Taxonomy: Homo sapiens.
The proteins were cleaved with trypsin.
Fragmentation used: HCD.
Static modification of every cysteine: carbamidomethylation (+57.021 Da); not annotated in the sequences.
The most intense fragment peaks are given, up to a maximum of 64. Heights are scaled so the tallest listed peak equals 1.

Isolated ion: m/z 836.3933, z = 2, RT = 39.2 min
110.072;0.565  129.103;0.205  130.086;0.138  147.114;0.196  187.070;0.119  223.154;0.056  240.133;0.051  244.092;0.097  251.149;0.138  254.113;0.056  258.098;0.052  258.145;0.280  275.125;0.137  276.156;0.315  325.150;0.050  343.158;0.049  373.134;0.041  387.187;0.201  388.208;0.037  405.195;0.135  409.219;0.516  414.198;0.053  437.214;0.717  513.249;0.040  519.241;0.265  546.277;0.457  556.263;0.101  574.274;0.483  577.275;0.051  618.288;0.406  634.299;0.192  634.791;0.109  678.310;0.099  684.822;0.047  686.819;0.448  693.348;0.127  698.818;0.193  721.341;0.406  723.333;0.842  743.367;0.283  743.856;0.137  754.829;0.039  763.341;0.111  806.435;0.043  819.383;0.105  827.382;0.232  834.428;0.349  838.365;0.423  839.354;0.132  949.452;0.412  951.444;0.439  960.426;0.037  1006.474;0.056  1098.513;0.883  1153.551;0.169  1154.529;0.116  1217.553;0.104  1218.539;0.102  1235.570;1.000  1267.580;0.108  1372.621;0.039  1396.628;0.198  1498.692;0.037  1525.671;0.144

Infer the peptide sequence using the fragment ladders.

For precursor m/z 836.3933 and charge 2+: neutral mass 1670.772 Da.

y series from the C-terminal end, starting value H2O + H+ (19.018):
y1 147.114: +128.096 = K
y2 276.156: +129.042 = E
y3 405.195: +129.039 = E
y4 519.241: +114.046 = N
y6 723.333: +204.092 = a gap that fits F + G (order open)
y7 838.365: +115.032 = D
y8 951.444: +113.079 = L/I
y9 1098.513: +147.069 = F
y10 1235.570: +137.057 = H
y11 1372.621: +137.051 = H
MH+ exceeds the last y ion by 299.16, corresponding to a gap that fits L/I + W (order open)

The b ions, taken from the N-terminus, build up from a proton (1.007):
b(n) 187.070: +186.063 = a gap that fits W, or A + D, or E + G (order open)
b(n) 437.214: +250.144 = a gap that fits H + L/I (order open)
b(n) 574.274: +137.060 = H
b(n) 721.341: +147.067 = F
b(n) 834.428: +113.087 = L/I
b(n) 949.452: +115.024 = D
b(n) 1006.474: +57.022 = G
b(n) 1153.551: +147.077 = F
b(n) 1267.580: +114.029 = N
b(n) 1396.628: +129.048 = E
b(n) 1525.671: +129.043 = E
From the final b ion to the whole peptide (MH+ minus water): 128.10 = K

b 187.070 plus y 1372.621 differs from the neutral mass plus two protons by 113.10 = L/I

Sequence with mass gaps: <gap 186.063>LHHFLDGFNEEK. L is written for L/I.

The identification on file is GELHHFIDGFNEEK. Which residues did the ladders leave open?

GE accounts for the 186.063 gap (calc. 186.064).
Whole peptide: calculated 1670.769 Da, measured 1670.772.

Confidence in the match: confident, 99%
Fragment ions:
110.072	H immonium
129.103	y1-H2O+
130.086	y1-NH3+
147.114	y1+
187.070	b2+
223.154	internal-LH-CO
244.092	internal-NE
251.149	internal-LH
258.145	y2-H2O+
275.125	internal-HH
276.156	y2+
373.134	internal-NEE
387.187	y3-H2O+
388.208	internal-LHH
405.195	y3+
409.219	a4+
437.214	b4+
513.249	internal-HFID
519.241	y4+
546.277	a5+
556.263	b5-H2O+
574.274	b5+
577.275	b10++
618.288	y10++
634.299	b11++
678.310	y11-NH3++
686.819	y11++
693.348	a6+
698.818	b12++
721.341	b6+
723.333	y6+
743.367	y12++
754.829	b13-NH3++
763.341	b13++
806.435	a7+
827.382	precursor-H2O++
834.428	b7+
838.365	y7+
949.452	b8+
951.444	y8+
1006.474	b9+
1098.513	y9+
1153.551	b10+
1217.553	y10-H2O+
1218.539	y10-NH3+
1235.570	y10+
1267.580	b11+
1372.621	y11+
1396.628	b12+
1525.671	b13+